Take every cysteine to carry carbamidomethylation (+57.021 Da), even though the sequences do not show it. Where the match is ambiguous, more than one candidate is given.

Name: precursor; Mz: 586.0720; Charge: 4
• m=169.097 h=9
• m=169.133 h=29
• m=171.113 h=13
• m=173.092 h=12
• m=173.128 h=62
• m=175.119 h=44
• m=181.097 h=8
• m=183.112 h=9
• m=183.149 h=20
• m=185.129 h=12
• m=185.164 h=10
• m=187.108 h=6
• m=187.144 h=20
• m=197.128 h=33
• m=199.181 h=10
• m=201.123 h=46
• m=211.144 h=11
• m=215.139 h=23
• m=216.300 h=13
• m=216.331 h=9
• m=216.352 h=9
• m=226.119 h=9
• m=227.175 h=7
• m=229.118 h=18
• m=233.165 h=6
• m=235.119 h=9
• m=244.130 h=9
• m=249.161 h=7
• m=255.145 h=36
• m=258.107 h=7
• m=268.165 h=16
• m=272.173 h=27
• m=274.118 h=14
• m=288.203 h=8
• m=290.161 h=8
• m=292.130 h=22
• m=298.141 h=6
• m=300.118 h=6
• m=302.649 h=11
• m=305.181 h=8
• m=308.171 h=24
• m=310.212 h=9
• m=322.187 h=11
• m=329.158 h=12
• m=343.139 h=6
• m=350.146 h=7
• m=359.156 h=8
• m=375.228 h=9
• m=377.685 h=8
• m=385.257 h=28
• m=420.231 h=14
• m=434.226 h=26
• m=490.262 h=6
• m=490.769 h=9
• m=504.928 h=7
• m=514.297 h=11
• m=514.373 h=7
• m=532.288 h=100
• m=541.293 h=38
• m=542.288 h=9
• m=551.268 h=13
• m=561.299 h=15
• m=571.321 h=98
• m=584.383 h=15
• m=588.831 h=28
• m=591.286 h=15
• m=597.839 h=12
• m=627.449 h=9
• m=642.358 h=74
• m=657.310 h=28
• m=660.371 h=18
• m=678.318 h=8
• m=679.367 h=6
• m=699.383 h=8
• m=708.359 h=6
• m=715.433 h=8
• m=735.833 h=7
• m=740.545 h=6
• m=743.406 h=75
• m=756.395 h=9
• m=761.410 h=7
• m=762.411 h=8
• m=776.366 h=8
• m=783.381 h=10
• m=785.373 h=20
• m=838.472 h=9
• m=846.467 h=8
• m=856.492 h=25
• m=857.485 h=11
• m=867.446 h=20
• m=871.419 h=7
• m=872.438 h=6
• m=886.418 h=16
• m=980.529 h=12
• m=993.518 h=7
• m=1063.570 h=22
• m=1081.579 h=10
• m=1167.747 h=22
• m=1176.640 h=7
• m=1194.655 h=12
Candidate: AVHPHDPLLTLYQLTAGEIPR (99%)
Calculated mass: 2340.2590 Da; Mass error: -0.1 ppm; Cleavages seen: 18 of 20; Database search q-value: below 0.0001; Protein's organism: Echinococcus multilocularis; Precursor neutral mass: 2340.259 Da
Marked peaks: 175.119: y1; 272.173: y2; 385.257: y3; 514.297: y4; 571.321: y5; 642.358: y6; 743.406: y7; 856.492: y8; 171.113: b2; 308.171: b3; 542.288: b5; 657.310: b6; 329.158: b6++; 377.685: b7++; 867.446: b8; 434.226: b8++; 980.529: b9; 490.769: b9++; 1081.579: b10; 541.293: b10++; 1194.655: b11; 597.839: b11++; 679.367: b12++; 255.145: y2-NH3; 838.472: y8-H2O; 420.231: y8-NH3++; 290.161: b3-H2O; 1063.570: b10-H2O; 532.288: b10-H2O++; 1176.640: b11-H2O; 588.831: b11-H2O++; 173.092: internal TA; 183.149: internal PL-CO; 187.144: internal LT-CO; 197.128: internal LT-H2O; 199.181: internal LL-CO; 211.144: internal PL; 215.139: internal LT; 227.175: internal LL; 235.119: internal HP; 258.107: internal AGE; 292.130: internal YQ; 350.146: internal PHD; 359.156: internal TAGE

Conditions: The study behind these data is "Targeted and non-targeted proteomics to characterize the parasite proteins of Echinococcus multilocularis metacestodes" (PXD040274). The origin of the sample is Echinococcus multilocularis. For digestion, trypsin was used. Fragmentation used: HCD.